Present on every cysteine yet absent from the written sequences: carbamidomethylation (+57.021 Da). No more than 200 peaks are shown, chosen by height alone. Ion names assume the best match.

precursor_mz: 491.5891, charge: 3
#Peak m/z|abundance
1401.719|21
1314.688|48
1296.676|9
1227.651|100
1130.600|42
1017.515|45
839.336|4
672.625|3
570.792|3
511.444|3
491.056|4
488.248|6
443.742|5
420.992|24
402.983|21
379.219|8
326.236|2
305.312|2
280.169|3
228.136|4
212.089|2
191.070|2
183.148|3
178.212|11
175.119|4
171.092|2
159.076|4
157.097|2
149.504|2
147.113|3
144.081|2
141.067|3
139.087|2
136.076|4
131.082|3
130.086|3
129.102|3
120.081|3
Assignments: y1 +R = 175.119 | y4 +PSE = 488.248 | y6²⁺ +LR = 379.219 | y7²⁺ +E = 443.742 | y8 +M = 1017.515 | y9 +L = 1130.600 | y10 +P = 1227.651 | y11 +S = 1314.688 | y12 +S = 1401.719 | b2 +AS = 159.076 | y11-H2O = 1296.676 | b2-H2O = 141.067 | a2 = 131.082
Best match: ASSPLMELRPSER
Chance of being right: 99%
Lower-ranked matches: none found
Modifications: none
Formula: C61H105N19O21S
Calculated monoisotopic mass: 1471.7453 Da
Mass error: +0.1 ppm
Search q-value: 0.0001
Residues the ladder does not order: L8-R9, P10-E12

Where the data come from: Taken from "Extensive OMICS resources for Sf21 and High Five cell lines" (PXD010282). The study's record names Spodoptera frugiperda and Trichoplusia ni. The digesting enzyme was trypsin. Processing: isotope clusters collapsed and converted to charge 1; other peaks left as measured.